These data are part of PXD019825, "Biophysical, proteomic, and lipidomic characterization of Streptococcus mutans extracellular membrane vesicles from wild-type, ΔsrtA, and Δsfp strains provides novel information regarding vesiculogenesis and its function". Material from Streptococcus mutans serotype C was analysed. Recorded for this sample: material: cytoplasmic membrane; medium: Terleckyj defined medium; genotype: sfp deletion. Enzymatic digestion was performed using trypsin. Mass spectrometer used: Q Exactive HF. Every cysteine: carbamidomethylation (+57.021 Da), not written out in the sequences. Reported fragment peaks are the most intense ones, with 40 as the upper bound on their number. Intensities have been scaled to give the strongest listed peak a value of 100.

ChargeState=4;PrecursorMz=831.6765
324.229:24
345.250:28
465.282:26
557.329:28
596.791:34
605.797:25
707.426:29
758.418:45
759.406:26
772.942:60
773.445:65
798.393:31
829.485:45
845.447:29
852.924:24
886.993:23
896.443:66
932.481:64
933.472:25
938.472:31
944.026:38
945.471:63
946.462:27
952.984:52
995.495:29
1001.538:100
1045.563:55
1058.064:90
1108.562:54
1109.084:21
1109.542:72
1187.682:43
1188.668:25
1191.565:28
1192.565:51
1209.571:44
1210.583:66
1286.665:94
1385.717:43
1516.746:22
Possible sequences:
- KTPEVDQFYTPLLSSTMVSDELERPN[+0.9840]VVK, 0.90
Modified residues: deamidation on N26
Elemental formula: C147H235N35O50S
Theoretical neutral mass: 3322.6643 Da
Cleavages seen: 12 of 28
Stretches of unproven order: K1-Q7, P11-L12, S15-T16, S19-R24, P25-N26, V27-K29
Peak assignments:
| m/z | ion |
|---|---|
| 1286.665 | y11 |
| 1058.064 | y19(2+) |
| 896.443 | y16(2+) |
| 945.471 | b8 |
| 1108.562 | y20(2+) |
| 952.984 | y17(2+) |
| 1192.565 | b10-NH3 |
| 1209.571 | b10 |
| 1385.717 | y12 |
| 596.791 | b10-NH3(2+) |
| 798.393 | b7 |
| 345.250 | y3 |
| 1191.565 | b10-H2O |
| 557.329 | y5 |
| 324.229 | int(PLL) |
| 852.924 | y15(2+) |
| 1516.746 | y13 |